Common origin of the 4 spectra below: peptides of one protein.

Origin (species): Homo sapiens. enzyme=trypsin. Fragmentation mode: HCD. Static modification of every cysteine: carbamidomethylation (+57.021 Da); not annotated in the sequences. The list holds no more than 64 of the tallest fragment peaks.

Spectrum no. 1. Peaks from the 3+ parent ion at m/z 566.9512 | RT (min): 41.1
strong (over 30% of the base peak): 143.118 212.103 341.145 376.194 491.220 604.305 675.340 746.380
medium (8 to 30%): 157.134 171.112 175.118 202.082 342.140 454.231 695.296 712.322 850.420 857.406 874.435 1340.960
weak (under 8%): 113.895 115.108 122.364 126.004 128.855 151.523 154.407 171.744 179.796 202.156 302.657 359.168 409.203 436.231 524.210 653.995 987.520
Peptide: GLSNPNELQAAIDSNR [99%]
Ion assignments: 491.220 [y4], 604.305 [y5], 746.380 [y7], 376.194 [y3], 675.340 [y6], 143.118 [a2], 341.145 [int. PNE], 212.103 [int. NP], 171.112 [b2], 712.322 [b7], 857.406 [y8-NH3], 454.231 [int. PNEL], 175.118 [y1], 874.435 [y8], 695.296 [b7-NH3], 202.082 [int. SN], 987.520 [y9], 359.168 [y3-NH3], 302.657 [y5^2]

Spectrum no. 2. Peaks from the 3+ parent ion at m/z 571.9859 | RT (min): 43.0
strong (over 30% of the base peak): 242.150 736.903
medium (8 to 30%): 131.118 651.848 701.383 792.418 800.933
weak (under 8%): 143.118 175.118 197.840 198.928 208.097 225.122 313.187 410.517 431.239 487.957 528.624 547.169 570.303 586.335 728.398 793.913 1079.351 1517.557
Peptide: LQAVMETLLQRQQR [99%]
Ion assignments: 736.903 [y12^2], 242.150 [b2], 701.383 [y11^2], 651.848 [y10^2], 792.418 [y13-NH3^2], 800.933 [y13^2], 313.187 [b3], 225.122 [b2-NH3], 586.335 [y9^2], 728.398 [y12-NH3^2], 175.118 [y1], 431.239 [y3], 570.303 [y4-NH3]

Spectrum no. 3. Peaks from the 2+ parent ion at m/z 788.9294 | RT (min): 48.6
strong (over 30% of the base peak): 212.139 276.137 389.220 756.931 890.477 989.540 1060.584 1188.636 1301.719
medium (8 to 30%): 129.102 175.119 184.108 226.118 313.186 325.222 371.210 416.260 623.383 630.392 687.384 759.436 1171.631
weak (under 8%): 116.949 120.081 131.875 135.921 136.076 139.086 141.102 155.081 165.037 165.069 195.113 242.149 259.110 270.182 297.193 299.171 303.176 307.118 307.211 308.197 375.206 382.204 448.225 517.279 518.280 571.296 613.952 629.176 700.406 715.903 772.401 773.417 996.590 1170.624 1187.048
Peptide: M(ox)KLQAVMETLLQR [99%]
Ion assignments: 1188.636 [y10], 1060.584 [y9], 1301.719 [y11], 890.477 [y7], 276.137 [b2], 389.220 [b3], 989.540 [y8], 212.139 [b2-CH4SO], 756.931 [prec-CH4SO^2], 630.392 [y5], 759.436 [y6], 325.222 [b3-CH4SO], 313.186 [int. LQA], 687.384 [b6], 175.119 [y1], 416.260 [y3], 371.210 [b3-H2O], 623.383 [b6-CH4SO], 571.296 [b5-NH3], 1170.624 [y10-H2O], 242.149 [int. LQ], 303.176 [y2], 517.279 [b4], 299.171 [int. QAV], 259.110 [b2-NH3]

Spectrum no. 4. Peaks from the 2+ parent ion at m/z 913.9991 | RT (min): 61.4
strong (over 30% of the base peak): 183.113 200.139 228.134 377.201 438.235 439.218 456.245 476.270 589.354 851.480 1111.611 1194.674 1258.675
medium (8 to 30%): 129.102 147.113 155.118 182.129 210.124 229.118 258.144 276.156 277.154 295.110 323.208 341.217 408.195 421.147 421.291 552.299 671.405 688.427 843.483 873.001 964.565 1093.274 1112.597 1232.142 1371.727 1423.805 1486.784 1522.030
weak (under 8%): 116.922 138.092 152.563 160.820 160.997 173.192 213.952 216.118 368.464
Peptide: QVLDLFM(ox)LYVLVTEK [99%]
Ion assignments: 200.139 [a2], 377.201 [y3], 228.134 [b2], 589.354 [y5], 439.218 [b4-NH3], 438.235 [b4-H2O], 1258.675 [y10], 1111.611 [y9], 476.270 [y4], 1194.674 [y10-CH4SO], 851.480 [y7], 456.245 [b4], 964.565 [y8], 688.427 [y6], 229.118 [int. LD], 341.217 [b3], 210.124 [b2-H2O], 323.208 [b3-H2O], 1486.784 [y12], 552.299 [b5-NH3], 258.144 [y2-H2O], 408.195 [int. LFM(ox)], 277.154 [int. LY], 276.156 [y2], 147.113 [y1], 129.102 [y1-H2O], 671.405 [y6-NH3], 295.110 [int. FM(ox)]

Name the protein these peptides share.
AT-rich interactive domain-containing protein 3A (ARID3A, Q99856).

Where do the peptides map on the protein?
MKLQAVMETLLQR (1-13), LQAVMETLLQRQQR (3-16), QVLDLFMLYVLVTEK (268-282), GLSNPNELQAAIDSNR (331-346).

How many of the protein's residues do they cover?
The sequence coverage is 47 of 593 residues, equal to 8%.